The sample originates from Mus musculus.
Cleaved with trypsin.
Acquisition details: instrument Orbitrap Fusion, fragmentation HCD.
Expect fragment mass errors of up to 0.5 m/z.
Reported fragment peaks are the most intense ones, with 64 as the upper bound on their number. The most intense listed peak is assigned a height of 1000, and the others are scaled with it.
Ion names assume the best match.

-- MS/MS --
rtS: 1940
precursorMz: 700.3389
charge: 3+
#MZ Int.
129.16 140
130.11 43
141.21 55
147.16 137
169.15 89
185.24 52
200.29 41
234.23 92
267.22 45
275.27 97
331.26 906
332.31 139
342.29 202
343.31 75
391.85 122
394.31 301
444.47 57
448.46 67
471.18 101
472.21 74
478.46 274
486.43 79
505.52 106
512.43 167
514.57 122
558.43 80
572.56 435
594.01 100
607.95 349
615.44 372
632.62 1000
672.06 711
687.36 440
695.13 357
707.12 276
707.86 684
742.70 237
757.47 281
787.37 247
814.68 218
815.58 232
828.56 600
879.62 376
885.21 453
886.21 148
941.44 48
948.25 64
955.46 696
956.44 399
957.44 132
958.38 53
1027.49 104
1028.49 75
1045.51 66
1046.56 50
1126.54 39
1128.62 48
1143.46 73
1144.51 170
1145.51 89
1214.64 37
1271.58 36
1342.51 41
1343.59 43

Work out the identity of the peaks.
147.16 = y1 +K, 234.23 = y2 +S, 331.26 = y3 +P, 444.47 = y4 +I, 558.43 = y6 +GG, 615.44 = y7 +G, 757.47 = y9 +AA, 828.56 = y10 +A, 1128.62 = y14, 879.62 = y19++, 948.25 = y20++ +H, 632.62 = y20+++, 342.29 = b3 +FGH, 471.18 = b4 +E, 486.43 = b8++, 1143.46 = b10 +GD, 572.56 = b10++, 1214.64 = b11 +A, 607.95 = b11++, 1271.58 = b12 +G, 1342.51 = b13 +A, 672.06 = b13++, 707.12 = b14++ +A, 742.70 = b15++ +A, 885.21 = b19++, 129.16 = y1-H2O, 1126.54 = b10-NH3, 514.57 = b16+++ or b9++, 1343.59 = b13 13C

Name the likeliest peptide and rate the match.
FGHEGRTWGDAGAAAGGGIPSK
ID confidence: 0.99
Also possible: none in contention